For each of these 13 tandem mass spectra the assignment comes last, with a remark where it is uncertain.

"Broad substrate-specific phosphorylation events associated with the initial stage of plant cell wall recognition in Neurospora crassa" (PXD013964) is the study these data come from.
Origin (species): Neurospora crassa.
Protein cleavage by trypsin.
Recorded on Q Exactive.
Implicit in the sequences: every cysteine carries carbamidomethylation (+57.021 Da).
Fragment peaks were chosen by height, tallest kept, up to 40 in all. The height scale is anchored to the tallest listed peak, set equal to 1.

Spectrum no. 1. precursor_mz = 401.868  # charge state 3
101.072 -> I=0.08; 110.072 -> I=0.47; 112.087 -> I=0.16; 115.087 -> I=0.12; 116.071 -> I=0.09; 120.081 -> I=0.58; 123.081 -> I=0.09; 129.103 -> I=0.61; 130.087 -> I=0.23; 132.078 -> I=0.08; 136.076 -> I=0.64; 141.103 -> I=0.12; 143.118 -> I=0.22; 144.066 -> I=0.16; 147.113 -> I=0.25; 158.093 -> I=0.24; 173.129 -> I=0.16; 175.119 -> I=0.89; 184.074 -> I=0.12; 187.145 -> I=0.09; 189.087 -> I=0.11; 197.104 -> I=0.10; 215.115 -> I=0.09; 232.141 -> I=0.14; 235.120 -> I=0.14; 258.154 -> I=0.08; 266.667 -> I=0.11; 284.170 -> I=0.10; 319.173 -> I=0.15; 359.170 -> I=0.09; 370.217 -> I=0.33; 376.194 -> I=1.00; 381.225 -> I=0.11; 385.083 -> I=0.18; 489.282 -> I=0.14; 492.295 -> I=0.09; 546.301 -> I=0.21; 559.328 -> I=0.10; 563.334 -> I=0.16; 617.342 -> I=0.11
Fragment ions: 175.119 [y1]; 232.141 [y2]; 319.173 [y3]; 376.194 [y4]; 489.282 [y5]; 546.301 [y6]; 617.342 [y7]; 129.103 [b2(2+)]; 158.093 [y1-17]; 215.115 [y2-17]; 359.170 [y4-17]; 112.087 [imm(R-17)]; 136.076 [imm(Y)]
Putative peptide: KKS[Phospho]YAGLGSGR, medium; or KKSY[Phospho]AGLGSGR, very low
These differ only in where the modification sits.
Organism: Neurospora crassa

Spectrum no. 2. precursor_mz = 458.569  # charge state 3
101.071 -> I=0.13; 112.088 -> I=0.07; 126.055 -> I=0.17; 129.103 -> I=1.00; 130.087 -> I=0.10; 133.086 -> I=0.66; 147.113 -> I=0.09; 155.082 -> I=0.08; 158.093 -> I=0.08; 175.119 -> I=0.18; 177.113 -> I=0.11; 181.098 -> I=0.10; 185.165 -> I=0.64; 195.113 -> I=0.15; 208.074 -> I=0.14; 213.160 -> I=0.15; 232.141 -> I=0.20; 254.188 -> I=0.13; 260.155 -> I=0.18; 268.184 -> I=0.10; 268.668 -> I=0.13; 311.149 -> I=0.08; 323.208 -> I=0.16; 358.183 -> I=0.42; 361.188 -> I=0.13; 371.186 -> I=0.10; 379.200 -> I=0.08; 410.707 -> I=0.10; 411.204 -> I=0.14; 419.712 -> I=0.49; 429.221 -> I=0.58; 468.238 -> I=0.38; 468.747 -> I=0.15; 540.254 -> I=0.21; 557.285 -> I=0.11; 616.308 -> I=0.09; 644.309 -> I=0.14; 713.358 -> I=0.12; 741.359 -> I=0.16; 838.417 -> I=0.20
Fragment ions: 175.119 [y1]; 232.141 [y2]; 213.160 [b2]; 268.184 [b5(2+)]; 158.093 [y1-17]; 358.183 [y4-98]; 429.221 [y5-98]; 557.285 [y6-98]; 644.309 [y7-98]; 741.359 [y8-98]; 371.186 [y8-98(2+)]; 838.417 [y9-98]; 419.712 [y9-98(2+)]; 468.238 [y10-98(2+)]; 185.165 [a2]; 195.113 [int(PP)]; 323.208 [int(KPP)]; 379.200 [int(PPPS)]; 101.071 [imm(Q)]; 112.088 [imm(R-17)]
Putative peptide: LVKPPPSQAGS[Phospho]GR, high
Organism: Neurospora crassa; Order taken from the database: L1-V2, K3-P5, P6-S11

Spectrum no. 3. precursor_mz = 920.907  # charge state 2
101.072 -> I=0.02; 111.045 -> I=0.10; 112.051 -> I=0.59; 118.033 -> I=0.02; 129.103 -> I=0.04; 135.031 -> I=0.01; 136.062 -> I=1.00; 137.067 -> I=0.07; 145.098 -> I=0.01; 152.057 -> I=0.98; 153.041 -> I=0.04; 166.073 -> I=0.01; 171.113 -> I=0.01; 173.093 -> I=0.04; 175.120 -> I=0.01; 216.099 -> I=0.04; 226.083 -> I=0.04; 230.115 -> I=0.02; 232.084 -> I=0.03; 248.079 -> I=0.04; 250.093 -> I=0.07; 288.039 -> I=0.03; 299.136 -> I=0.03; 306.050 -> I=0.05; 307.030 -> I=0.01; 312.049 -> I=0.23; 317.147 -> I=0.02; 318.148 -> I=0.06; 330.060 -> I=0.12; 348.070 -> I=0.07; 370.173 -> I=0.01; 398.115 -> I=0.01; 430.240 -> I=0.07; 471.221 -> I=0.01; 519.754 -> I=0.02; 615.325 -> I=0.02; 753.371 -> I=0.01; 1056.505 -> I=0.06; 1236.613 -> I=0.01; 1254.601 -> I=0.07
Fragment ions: 175.120 [y1]; 430.240 [y4]; 615.325 [y7]; 173.093 [b2]; 1056.505 [y12-98]; 1254.601 [y14-98]; 370.173 [b4-18]; 471.221 [b5-18]; 145.098 [a2]; 101.072 [imm(Q)]
Putative peptide: TASQTPTPSTSS[Phospho]GGAPASR, very low; or TASQTPTPSTS[Phospho]SGGAPASR, very low; or TASQTPTPS[Phospho]TSSGGAPASR, very low; or TASQTPTPST[Phospho]SSGGAPASR, very low
These differ only in where the modification sits.

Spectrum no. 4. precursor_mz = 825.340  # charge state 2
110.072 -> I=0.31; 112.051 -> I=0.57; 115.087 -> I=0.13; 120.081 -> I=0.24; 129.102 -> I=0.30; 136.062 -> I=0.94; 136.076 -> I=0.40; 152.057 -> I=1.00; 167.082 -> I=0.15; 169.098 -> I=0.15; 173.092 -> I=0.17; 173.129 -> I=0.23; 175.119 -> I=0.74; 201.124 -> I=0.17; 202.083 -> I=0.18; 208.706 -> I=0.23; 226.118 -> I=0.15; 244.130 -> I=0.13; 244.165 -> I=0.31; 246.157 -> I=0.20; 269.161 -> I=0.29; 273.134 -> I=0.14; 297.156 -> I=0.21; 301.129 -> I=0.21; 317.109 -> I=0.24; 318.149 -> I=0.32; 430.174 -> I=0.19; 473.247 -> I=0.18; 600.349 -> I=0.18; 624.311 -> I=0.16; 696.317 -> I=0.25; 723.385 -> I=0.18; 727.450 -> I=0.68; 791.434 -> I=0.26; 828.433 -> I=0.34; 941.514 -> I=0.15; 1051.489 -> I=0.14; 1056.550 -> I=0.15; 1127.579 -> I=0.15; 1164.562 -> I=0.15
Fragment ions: 175.119 [y1]; 246.157 [y2]; 624.311 [y6]; 723.385 [y7]; 202.083 [b2]; 317.109 [b3]; 1051.489 [y11-98]; 1164.562 [y12-98]; 120.081 [imm(F)]
Putative peptide: SNDALS[Phospho]SGDVSGFSAR, medium; or SNDALSS[Phospho]GDVSGFSAR, very low
These differ only in where the modification sits.
Organism: Neurospora crassa

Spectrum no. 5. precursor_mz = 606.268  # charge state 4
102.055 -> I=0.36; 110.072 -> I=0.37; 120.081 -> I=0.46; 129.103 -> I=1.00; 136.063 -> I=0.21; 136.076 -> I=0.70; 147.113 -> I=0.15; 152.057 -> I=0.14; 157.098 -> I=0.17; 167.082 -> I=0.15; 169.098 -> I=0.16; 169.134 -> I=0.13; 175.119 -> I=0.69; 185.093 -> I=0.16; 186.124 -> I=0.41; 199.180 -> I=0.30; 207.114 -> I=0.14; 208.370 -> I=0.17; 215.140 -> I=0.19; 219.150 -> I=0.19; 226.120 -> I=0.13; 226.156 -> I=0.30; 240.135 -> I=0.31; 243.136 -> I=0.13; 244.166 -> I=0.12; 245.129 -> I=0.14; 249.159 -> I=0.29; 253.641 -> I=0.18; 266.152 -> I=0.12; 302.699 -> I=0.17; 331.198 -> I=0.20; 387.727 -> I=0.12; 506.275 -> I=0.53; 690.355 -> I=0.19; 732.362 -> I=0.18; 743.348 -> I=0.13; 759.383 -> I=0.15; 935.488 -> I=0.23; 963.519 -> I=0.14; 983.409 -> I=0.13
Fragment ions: 175.119 [y1]; 506.275 [y4]; 253.641 [y4(2+)]; 690.355 [y6]; 245.129 [y2-17]; 759.383 [y7-98]; 240.135 [b2-18]; 102.055 [a1]; 120.081 [imm(F)]
Putative peptide: EKATS[Phospho]DEEIEKPKS[Phospho]PSPFSR, very low; or EKAT[Phospho]SDEEIEKPKS[Phospho]PSPFSR, very low
These differ only in where the modification sits.

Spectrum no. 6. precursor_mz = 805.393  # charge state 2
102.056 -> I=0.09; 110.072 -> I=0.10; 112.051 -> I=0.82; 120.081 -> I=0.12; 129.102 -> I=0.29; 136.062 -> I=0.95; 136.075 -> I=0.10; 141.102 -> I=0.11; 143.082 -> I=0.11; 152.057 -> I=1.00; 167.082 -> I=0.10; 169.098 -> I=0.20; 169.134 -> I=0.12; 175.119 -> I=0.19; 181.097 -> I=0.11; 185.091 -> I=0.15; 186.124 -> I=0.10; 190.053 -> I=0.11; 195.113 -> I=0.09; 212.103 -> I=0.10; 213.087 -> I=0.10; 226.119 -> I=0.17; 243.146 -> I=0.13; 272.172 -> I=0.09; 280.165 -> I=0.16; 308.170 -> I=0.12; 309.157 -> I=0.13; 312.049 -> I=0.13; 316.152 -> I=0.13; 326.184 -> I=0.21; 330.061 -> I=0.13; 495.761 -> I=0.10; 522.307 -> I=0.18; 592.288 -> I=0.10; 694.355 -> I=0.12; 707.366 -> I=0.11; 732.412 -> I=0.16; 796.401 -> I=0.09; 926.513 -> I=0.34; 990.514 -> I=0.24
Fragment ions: 796.401 [y8]; 990.514 [y10]; 495.761 [y10(2+)]; 243.146 [b2]; 129.102 [y1-18]; 926.513 [y10-64]; 226.119 [b2-17]; 326.184 [b3-98]; 522.307 [b5-98]
Putative peptide: KNT[Phospho]PVPPPPM[Oxidation]GGPPK, fairly high
Organism: Neurospora crassa; Order taken from the database: K1-N2, T3-V5, P8-K15

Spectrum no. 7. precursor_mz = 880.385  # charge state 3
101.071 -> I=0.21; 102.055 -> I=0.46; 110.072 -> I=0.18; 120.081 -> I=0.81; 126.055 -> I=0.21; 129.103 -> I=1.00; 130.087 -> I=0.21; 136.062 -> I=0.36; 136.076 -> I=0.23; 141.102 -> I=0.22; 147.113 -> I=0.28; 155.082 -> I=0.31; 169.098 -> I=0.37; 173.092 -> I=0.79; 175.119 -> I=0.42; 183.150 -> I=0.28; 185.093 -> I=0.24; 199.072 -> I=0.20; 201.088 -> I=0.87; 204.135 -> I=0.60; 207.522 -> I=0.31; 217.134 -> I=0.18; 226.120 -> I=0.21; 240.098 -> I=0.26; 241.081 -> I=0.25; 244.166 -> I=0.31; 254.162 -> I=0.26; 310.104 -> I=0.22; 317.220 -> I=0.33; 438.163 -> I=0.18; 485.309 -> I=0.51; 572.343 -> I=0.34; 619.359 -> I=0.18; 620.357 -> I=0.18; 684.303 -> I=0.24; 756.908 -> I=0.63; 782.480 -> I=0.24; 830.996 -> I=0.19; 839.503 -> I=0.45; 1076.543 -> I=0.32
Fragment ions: 147.113 [y1]; 204.135 [y2]; 317.220 [y3]; 485.309 [y5]; 572.343 [y6]; 782.480 [y8]; 839.503 [y9]; 756.908 [y15(2+)]; 201.088 [b2]; 129.103 [y1-18]; 130.087 [y1-17]; 173.092 [a2]; 141.102 [int(PA-28)]; 155.082 [int(GP)]; 169.098 [int(PA)]; 185.093 [int(SP)]; 101.071 [imm(Q)]; 102.055 [imm(E)]; 120.081 [imm(F)]
Putative peptide: AEEQS[Phospho]EEEDPFADDKGPISPALGK, fairly high
Organism: Neurospora crassa; Order taken from the database: A1-E2, E3-D9, P10-K15, P17-I18, P20-A21

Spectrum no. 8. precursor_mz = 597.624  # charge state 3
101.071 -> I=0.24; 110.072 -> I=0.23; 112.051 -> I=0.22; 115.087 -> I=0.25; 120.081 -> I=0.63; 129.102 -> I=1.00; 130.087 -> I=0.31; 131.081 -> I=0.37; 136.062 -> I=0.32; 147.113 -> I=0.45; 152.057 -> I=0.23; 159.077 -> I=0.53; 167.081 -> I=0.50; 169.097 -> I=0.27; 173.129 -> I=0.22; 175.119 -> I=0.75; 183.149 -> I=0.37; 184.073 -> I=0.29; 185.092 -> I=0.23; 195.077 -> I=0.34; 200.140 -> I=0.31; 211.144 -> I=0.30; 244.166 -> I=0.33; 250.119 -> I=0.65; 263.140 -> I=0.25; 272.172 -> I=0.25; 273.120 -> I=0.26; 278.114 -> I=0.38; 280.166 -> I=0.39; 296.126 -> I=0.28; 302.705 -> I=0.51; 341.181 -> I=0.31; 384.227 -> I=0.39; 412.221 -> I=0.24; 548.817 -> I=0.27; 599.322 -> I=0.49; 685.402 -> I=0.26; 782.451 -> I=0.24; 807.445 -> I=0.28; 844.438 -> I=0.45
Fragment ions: 147.113 [y1]; 844.438 [y8]; 159.077 [b2]; 129.102 [y1-18]; 130.087 [y1-17]; 200.140 [y2-18]; 131.081 [a2]
Putative peptide: TGS[Phospho]PLPDKAPTDELAAK, low

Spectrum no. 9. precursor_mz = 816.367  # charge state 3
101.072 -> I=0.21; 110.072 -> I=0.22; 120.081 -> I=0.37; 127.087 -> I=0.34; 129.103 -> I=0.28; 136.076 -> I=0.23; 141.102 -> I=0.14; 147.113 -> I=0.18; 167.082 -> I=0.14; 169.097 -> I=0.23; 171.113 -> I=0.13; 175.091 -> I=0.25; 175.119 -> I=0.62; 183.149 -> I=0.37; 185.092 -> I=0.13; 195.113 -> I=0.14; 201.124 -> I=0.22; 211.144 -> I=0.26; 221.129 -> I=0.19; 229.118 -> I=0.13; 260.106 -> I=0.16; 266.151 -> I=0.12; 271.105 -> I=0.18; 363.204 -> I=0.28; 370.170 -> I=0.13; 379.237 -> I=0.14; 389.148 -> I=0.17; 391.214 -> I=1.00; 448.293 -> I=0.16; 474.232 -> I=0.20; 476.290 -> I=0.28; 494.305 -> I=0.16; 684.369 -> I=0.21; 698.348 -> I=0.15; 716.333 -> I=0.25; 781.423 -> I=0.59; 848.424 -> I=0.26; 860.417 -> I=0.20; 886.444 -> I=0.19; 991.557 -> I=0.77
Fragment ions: 175.119 [y1]; 716.333 [y6]; 886.444 [y8]; 260.106 [b3]; 175.091 [a2]; 101.072 [imm(Q)]; 110.072 [imm(H)]
Putative peptide: AMGSNQAHSGQLT[Phospho]PTGLSSETHR, low; or AMGSNQAHSGQLTPT[Phospho]GLSSETHR, very low; or AMGSNQAHS[Phospho]GQLTPTGLSSETHR, very low
These differ only in where the modification sits.

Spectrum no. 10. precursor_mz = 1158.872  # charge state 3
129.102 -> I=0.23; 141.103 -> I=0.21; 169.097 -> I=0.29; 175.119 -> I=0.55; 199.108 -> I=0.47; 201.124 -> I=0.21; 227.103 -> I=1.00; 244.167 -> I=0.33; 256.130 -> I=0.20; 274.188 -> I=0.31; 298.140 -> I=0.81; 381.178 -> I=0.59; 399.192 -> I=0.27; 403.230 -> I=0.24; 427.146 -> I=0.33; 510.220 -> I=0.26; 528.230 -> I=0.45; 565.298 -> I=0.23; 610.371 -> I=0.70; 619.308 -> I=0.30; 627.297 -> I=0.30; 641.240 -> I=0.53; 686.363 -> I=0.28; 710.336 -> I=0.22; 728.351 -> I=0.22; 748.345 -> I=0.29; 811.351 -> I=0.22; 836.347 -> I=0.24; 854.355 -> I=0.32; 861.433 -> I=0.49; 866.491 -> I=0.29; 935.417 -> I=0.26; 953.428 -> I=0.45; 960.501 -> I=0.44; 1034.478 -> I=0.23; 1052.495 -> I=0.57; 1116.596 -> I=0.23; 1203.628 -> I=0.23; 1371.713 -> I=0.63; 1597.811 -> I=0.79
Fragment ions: 175.119 [y1]; 274.188 [y2]; 403.230 [y3]; 619.308 [y5]; 748.345 [y6]; 861.433 [y7]; 960.501 [y8]; 1116.596 [y10]; 1203.628 [y11]; 1371.713 [y13]; 686.363 [y13(2+)]; 1597.811 [y15]; 854.355 [b9-98]; 953.428 [b10-98]; 1052.495 [b11-98]; 141.103 [int(PA-28)]; 169.097 [int(PA)]; 199.108 [int(TP)]; 201.124 [int(VT)]; 227.103 [int(PE)]; 256.130 [int(PAS)]; 298.140 [int(PEA)]; 528.230 [int(PEATE)]; 627.297 [int(PEATEV)]
Putative peptide: EGDS[Phospho]PASEVVVPEATEVTPEPASGVVLETDEVR, medium; or EGDSPAS[Phospho]EVVVPEATEVTPEPASGVVLETDEVR, very low; or EGDSPASEVVVPEATEVT[Phospho]PEPASGVVLETDEVR, very low
These differ only in where the modification sits.
Organism: Neurospora crassa

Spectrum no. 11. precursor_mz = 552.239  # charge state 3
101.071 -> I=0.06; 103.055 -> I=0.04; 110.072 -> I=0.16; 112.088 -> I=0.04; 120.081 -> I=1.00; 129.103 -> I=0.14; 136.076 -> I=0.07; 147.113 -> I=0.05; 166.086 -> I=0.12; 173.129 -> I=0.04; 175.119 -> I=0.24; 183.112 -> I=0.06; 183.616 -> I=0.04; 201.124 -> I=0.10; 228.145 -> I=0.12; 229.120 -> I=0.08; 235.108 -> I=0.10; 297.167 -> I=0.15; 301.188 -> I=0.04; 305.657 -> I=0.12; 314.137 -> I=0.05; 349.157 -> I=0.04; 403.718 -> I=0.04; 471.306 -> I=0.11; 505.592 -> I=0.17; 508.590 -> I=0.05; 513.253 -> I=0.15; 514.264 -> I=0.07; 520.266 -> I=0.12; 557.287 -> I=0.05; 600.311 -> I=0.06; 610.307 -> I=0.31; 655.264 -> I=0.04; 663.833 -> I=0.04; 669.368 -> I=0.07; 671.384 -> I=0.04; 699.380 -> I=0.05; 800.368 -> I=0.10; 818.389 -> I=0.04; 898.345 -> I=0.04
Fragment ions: 175.119 [y1]; 513.253 [y5]; 610.307 [y6]; 305.657 [y6(2+)]; 228.145 [b2]; 655.264 [b5]; 898.345 [b7]; 297.167 [b3-98]; 557.287 [b5-98]; 800.368 [b7-98]; 101.071 [imm(Q)]; 110.072 [imm(H)]; 112.088 [imm(R-17)]; 120.081 [imm(F)]; 136.076 [imm(Y)]
Putative peptide: RAS[Phospho]PYQDFPGGHSR, fairly high
Organism: Neurospora crassa; Order taken from the database: R1-A2, S3-Y5, Q6-D7, G10-S13

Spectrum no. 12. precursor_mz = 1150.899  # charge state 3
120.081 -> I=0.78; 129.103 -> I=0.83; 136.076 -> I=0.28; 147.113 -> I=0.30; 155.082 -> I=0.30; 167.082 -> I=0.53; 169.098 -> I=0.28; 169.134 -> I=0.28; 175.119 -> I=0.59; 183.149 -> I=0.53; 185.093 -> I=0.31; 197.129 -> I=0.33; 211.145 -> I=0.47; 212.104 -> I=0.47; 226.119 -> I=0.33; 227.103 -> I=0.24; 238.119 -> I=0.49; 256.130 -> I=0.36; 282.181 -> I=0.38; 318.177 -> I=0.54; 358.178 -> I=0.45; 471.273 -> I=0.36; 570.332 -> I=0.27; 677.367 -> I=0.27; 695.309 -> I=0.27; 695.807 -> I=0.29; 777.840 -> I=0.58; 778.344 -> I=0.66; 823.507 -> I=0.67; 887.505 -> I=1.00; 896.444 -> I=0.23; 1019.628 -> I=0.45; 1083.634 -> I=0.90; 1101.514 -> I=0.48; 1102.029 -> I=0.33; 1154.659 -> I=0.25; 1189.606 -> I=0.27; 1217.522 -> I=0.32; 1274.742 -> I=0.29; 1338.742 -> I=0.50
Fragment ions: 147.113 [y1]; 318.177 [y3]; 677.367 [y6]; 887.505 [y8]; 1083.634 [y10]; 1154.659 [y11]; 1338.742 [y13]; 1217.522 [b11]; 129.103 [y1-18]; 823.507 [y8-64]; 1019.628 [y10-64]; 1274.742 [y13-64]; 211.145 [b2-17]; 238.119 [int(PSA-18)]; 256.130 [int(PSA)]; 282.181 [int(PLA)]; 358.178 [int(PIM[Oxidation])]; 570.332 [int(PIM[Oxidation]LV)]; 136.076 [imm(Y)]
Putative peptide: VKESTSS[Phospho]PSAYPGSSPLAATNPSAPVPIM[Oxidation]LVGNK, very low; or VKESTS[Phospho]SPSAYPGSSPLAATNPSAPVPIM[Oxidation]LVGNK, very low; or VKESTSSPS[Phospho]AYPGSSPLAATNPSAPVPIM[Oxidation]LVGNK, very low; or VKES[Phospho]TSSPSAYPGSSPLAATNPSAPVPIM[Oxidation]LVGNK, very low
These differ only in where the modification sits.

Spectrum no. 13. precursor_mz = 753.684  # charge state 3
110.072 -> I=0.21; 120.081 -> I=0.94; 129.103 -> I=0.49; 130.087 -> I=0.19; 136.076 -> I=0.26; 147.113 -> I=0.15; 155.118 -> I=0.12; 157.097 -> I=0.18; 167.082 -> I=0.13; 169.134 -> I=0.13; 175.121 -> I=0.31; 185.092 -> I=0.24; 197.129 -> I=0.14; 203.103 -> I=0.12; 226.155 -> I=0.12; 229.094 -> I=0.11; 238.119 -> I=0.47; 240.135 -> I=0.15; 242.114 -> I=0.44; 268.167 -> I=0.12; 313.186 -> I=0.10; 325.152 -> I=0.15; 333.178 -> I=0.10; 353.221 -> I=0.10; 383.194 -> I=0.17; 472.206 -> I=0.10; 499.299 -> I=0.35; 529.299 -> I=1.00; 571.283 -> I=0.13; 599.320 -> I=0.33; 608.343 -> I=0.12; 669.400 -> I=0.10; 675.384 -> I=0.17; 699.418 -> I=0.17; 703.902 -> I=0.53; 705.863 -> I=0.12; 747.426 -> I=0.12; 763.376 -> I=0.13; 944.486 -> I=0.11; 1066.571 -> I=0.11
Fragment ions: 175.121 [y1]; 499.299 [y5]; 699.418 [y7]; 167.082 [b2-98]; 238.119 [b3-98]; 325.152 [b4-98]; 110.072 [imm(H)]
Putative peptide: S[Phospho]PASPTDASSNTNHLTVPIGGR, low; or SPAS[Phospho]PTDASSNTNHLTVPIGGR, very low
These differ only in where the modification sits.